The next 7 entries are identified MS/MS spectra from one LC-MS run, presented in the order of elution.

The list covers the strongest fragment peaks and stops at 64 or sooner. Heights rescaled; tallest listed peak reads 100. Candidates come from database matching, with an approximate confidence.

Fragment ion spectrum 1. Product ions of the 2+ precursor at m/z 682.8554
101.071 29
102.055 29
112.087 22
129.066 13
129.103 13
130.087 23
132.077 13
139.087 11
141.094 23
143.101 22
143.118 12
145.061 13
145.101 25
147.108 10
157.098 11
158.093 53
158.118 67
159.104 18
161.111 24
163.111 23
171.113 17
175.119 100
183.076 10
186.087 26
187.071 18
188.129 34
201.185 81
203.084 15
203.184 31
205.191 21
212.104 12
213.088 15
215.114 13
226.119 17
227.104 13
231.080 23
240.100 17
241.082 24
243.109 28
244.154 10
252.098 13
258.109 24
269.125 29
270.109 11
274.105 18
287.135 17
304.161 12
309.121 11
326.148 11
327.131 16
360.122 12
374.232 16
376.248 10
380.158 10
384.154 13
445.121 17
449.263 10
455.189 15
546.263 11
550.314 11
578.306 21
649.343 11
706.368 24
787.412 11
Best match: [+304.2054]-SGEAGLGGQER, 99%
Formula: C48[13C]7H93N18[15N]O21
Intensity explained: 32%
Backbone bonds with an ion: 7 of 10
Protein: Zinc finger protein 219 (Zfp219, A6KEF7)
Protein positions: 716-726
Matched peaks: 175.119 y1, 158.093 y1-NH3, 102.055 E immonium, 101.071 Q immonium, 243.109 GGQ internal, 706.368 b5, 258.109 GEA internal, 112.087 R-NH3 immonium, 578.306 b3, 240.100 GEA-H2O internal, 287.135 y2-NH3, 304.161 y2, 546.263 y5, 787.412 y8, 550.314 a3, 649.343 b4, 449.263 b2

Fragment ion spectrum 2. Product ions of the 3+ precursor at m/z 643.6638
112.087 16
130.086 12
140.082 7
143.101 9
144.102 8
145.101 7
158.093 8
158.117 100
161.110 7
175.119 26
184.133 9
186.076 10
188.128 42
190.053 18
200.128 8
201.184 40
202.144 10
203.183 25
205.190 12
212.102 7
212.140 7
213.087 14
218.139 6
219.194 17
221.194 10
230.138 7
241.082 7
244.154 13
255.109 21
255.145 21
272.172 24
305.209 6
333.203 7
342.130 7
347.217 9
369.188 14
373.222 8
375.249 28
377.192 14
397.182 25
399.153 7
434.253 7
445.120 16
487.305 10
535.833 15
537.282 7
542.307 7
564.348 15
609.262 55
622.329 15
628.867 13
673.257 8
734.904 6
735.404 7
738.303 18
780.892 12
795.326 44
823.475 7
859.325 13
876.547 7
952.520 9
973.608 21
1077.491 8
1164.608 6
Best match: [+42.0106]-M[+15.9949]DRPDEGPPAK[+304.2054]TPR, 99%
Formula: C74[13C]7H133N24[15N]O27S
Intensity explained: 45%
Backbone bonds with an ion: 11 of 13
Matched peaks: 609.262 b5-CH4SO, 795.326 b7-CH4SO, 175.119 y1, 397.182 b3-CH4SO, 272.172 y2, 255.145 y2-NH3, 973.608 y6, 190.053 b1, 738.303 b6-CH4SO, 112.087 R-NH3 immonium, 535.833 y7^2, 622.329 precursor-CH4SO^3, 564.348 y8^2, 369.188 DRP internal, 859.325 b7, 628.867 y9^2, 487.305 y6^2, 158.093 y1-NH3, 673.257 b5, 373.222 y3, 241.082 b2-CH4SO, 542.307 y12^3, 735.404 y11^2 M+1, 399.153 PDEG internal, 342.130 PDE internal, 876.547 y5, 734.904 y11^2, 305.209 cleaved tag

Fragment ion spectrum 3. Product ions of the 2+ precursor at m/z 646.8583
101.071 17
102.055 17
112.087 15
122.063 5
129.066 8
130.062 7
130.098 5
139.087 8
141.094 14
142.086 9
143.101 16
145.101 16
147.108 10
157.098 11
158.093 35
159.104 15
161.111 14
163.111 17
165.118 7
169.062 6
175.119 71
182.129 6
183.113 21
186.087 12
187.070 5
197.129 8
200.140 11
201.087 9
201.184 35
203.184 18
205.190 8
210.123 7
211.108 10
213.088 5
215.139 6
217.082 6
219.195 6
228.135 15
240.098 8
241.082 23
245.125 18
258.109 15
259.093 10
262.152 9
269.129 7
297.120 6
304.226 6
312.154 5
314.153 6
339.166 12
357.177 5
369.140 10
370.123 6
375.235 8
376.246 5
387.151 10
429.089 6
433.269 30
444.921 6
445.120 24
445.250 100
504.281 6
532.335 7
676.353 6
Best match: [+304.2054]-QVQEEISR, 99%
Formula: C47[13C]7H93N16[15N]O19
Intensity explained: 31%
Backbone bonds with an ion: 6 of 7
Matched peaks: 175.119 y1, 158.093 y1-NH3, 433.269 b1, 245.125 y2-NH3, 101.071 Q immonium, 102.055 E immonium, 112.087 R-NH3 immonium, 339.166 VQE-H2O internal, 387.151 QEE internal, 369.140 QEE-H2O internal, 262.152 y2, 375.235 y3, 532.335 b2, 504.281 y4, 357.177 VQE internal

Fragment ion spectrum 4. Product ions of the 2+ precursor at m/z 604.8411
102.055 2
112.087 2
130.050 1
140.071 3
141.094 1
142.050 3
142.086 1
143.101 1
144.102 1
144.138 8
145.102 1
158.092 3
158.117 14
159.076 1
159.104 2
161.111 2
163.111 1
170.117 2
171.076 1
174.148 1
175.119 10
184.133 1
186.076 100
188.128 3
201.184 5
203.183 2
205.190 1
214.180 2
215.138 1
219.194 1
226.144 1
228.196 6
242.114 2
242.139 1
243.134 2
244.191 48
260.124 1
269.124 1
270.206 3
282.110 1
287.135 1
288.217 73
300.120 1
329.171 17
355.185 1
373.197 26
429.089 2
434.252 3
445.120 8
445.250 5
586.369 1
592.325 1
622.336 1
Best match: [+304.2054]-ETSAVLER, 90%
Formula: C44[13C]7H89N14[15N]O18
Intensity explained: 10%
Backbone bonds with an ion: 3 of 7
Protein: Phosphatase and actin regulator 2 (Phactr2, P62025)
Protein positions: 68-75
Matched peaks: 329.171 y6-NH3^2, 175.119 y1, 434.252 b1, 158.092 y1-NH3, 112.087 R-NH3 immonium, 102.055 E immonium, 287.135 y2-NH3, 622.336 b3

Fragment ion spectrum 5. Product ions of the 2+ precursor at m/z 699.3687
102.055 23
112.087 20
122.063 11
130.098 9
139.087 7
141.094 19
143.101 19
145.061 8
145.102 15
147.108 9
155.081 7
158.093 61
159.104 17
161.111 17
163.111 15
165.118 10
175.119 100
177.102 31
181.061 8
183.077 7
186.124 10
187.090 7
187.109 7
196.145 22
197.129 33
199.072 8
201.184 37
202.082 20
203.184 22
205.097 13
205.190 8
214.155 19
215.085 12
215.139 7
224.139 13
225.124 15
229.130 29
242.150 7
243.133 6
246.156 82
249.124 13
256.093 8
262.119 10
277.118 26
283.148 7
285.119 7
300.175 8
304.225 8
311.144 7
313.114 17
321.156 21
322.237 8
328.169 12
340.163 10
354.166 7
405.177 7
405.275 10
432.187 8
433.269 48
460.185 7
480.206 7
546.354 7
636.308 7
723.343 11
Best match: [+304.2054]-QLESGGFEAR, 99%
Formula: C53[13C]7H96N17[15N]O20
Intensity explained: 40%
Backbone bonds with an ion: 6 of 9
Protein: Exocyst complex component 8 (Exoc8, O54924)
Protein positions: 12-21
Matched peaks: 175.119 y1, 246.156 y2, 158.093 y1-NH3, 433.269 b1, 229.130 y2-NH3, 102.055 E immonium, 112.087 R-NH3 immonium, 202.082 SGG internal, 723.343 y7, 262.119 GGF internal, 405.275 a1, 546.354 b2, 405.177 GFEA internal, 636.308 y6

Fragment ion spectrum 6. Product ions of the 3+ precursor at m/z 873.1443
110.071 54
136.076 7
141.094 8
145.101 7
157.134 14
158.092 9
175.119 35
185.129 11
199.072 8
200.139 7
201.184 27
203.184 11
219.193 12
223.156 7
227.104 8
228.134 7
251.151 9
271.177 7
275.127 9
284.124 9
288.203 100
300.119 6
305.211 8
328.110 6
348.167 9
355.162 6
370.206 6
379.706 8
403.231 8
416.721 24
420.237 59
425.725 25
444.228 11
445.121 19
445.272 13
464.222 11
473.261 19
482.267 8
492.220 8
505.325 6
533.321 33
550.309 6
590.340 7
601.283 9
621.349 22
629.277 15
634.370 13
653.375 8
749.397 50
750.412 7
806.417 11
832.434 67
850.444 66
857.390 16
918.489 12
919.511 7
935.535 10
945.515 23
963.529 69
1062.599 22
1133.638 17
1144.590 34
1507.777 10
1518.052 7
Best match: [+304.2054]-DITDTLVAINIPEGAHHLDLR, 99%
Formula: C108[13C]7H189N32[15N]O36
Intensity explained: 71%
Backbone bonds with an ion: 14 of 20
Protein: Lysosomal Pro-X carboxypeptidase (Prcp, D4AA31)
Protein positions: 437-457
Matched peaks: 288.203 y2, 963.529 b6, 832.434 b5-H2O, 850.444 b5, 420.237 b1, 110.071 H immonium, 749.397 b4, 175.119 y1, 1144.590 y10, 533.321 b2, 945.515 b6-H2O, 1062.599 b7, 1133.638 b8, 629.277 PEGAHH internal, 157.134 AI-CO internal, 634.370 b3, 918.489 y8, 185.129 AI internal, 935.535 a6, 284.124 PEG internal, 251.151 HL internal, 275.127 HH internal, 158.092 y1-NH3, 653.375 y5, 403.231 y3, 492.220 PEGAH internal, 305.211 cleaved tag, 227.104 PE internal, 200.139 IN-CO internal, 228.134 IN internal, 750.412 b4 M+1, 223.156 HL-CO internal, 271.177 y2-NH3, 505.325 a2, 355.162 PEGA internal

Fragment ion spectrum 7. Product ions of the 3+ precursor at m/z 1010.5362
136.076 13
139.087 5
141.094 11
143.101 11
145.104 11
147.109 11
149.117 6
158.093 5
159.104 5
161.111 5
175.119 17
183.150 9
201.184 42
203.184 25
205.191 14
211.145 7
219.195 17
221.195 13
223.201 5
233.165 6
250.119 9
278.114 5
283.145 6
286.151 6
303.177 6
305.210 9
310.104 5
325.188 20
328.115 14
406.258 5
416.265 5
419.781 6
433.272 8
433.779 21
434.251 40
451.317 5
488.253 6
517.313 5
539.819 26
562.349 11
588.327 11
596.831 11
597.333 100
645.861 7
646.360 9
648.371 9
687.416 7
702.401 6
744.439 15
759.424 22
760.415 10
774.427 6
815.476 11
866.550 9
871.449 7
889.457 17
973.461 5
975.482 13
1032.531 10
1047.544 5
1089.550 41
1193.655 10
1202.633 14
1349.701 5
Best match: [+304.2054]-EK[+304.2054]PDDPLNYFIGGC[+57.0215]AGGLTLGAR, 99%
Formula: C120[13C]14H213N35[15N]2O40S
Intensity explained: 65%
Backbone bonds with an ion: 19 of 22
Protein: NADH dehydrogenase [ubiquinone] 1 alpha subcomplex subunit 11 (Ndufa11, Q80W89)
Protein positions: 82-104
Matched peaks: 597.333 b5^2, 1089.550 y12, 434.251 b1, 539.819 b4^2, 759.424 b8^2, 433.779 b2^2, 325.188 PLN internal, 175.119 y1, 744.439 y8, 1202.633 y13, 328.115 PDD internal, 136.076 Y immonium, 975.482 y10, 815.476 y9, 588.327 b5-H2O^2, 1032.531 y11, 760.415 K[+304.2054]PDD internal, 1193.655 b5, 646.360 b6^2 M+1, 305.210 cleaved tag, 183.150 PL-CO internal, 866.550 b2, 250.119 NY-CO internal, 211.145 PL internal, 687.416 y7, 645.861 b6^2, 286.151 y3-NH3, 303.177 y3, 702.401 b7^2, 488.253 y10^2, 158.093 y1-NH3, 517.313 y5, 1349.701 y14, 416.265 y4, 406.258 a1, 278.114 NY internal

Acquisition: Sample species: Rattus rattus. Recorded for this sample: material: INS-1E insulinoma cells; strain: INS-1E. Protein cleavage by trypsin. The spectra come from LTQ Orbitrap Velos, and fragmentation was by HCD.